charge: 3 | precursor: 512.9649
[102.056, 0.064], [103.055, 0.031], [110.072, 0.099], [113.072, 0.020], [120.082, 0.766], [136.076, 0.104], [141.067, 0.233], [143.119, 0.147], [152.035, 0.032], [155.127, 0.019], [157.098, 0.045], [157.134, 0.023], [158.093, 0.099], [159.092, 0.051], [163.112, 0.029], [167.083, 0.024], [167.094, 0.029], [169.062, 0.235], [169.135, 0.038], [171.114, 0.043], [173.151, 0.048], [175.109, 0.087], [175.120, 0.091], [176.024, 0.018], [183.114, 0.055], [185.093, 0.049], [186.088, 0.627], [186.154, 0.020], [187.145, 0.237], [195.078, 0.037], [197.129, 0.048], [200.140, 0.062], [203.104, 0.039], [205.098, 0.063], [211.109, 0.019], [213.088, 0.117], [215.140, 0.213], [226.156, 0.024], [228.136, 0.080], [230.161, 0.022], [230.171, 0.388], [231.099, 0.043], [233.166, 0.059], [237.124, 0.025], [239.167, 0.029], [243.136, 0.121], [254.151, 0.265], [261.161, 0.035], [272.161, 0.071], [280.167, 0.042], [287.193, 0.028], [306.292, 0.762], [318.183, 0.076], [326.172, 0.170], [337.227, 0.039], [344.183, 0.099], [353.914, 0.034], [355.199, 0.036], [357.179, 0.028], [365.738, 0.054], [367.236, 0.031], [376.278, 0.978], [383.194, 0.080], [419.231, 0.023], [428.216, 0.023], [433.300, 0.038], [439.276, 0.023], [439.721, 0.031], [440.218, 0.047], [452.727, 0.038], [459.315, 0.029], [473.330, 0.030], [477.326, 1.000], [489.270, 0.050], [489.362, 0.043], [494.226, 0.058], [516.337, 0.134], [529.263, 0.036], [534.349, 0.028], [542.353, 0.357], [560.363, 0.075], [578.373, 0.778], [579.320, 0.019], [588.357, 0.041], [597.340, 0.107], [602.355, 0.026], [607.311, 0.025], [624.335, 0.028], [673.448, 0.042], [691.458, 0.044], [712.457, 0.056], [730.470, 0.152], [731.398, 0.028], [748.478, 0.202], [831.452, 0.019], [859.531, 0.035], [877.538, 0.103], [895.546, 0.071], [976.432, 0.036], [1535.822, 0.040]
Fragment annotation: E immonium = 102.056 | F immonium = 120.082 | GL-CO internal = 143.119 | a2 = 158.093 | b2-NH3 = 169.062 | GL internal = 171.114 | TT-CO internal = 175.109 | TT-H2O internal = 185.093 | b2 = 186.088 | TL-CO internal = 187.145 | TL-H2O internal = 197.129 | NL-CO internal = 200.140 | TT internal = 203.104 | FG internal = 205.098 | ET-H2O internal = 213.088 | TL internal = 215.140 | NL internal = 228.136 | y2-H2O²⁺ = 230.161 | cleaved tag = 230.171 | ET internal = 231.099 | LF-CO internal = 233.166 | y2²⁺ = 239.167 | LE internal = 243.136 | GLT-H2O internal = 254.151 | LF internal = 261.161 | GLT internal = 272.161 | LFG internal = 318.183 | LET-H2O internal = 326.172 | y4-H2O²⁺ = 337.227 | LET internal = 344.183 | NLE internal = 357.179 | y5-H2O²⁺ = 365.738 | y1 = 376.278 | TLFG internal = 419.231 | b4 = 428.216 | y6-H2O²⁺ = 439.276 | y2-H2O = 459.315 | y2 = 477.326 | b5 = 529.263 | y3-H2O = 560.363 | y3 = 578.373 | b6-H2O = 624.335 | y4-H2O = 673.448 | y4 = 691.458 | y5-H2O = 730.470 | y5 = 748.478 | y6-H2O = 877.538 | y6 = 895.546
Shortlist:
  ANLETLFGLTTK[TMT6plex] (secure, 99%)
Modifications: a TMT 6/10/11-plex tag on K12
Elemental formula: C67[13C]4H118N15[15N]O21
Share of listed intensity explained: 70%
Backbone bonds with an ion: 9 of 11
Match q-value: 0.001
Protein: Phasin (phaP1, Q0KBV4)
Protein positions: 14-25
Protein's organism: Cupriavidus necator
Neutral mass: 1535.873 Da
Residues the ladder does not order: A1-N2, L3-E4

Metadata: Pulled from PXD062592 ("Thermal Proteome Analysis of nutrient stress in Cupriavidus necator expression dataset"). Derived from Cupriavidus necator H16. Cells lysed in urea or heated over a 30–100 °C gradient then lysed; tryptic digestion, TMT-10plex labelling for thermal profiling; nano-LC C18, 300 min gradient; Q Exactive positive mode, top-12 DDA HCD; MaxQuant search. Recorded for this sample: strain: H16; material: cells. Proteins were digested with trypsin. The spectra were recorded on Q Exactive. These are deconvoluted peaks, so an ion of higher charge, the precursor included, can appear at its 1+ m/z.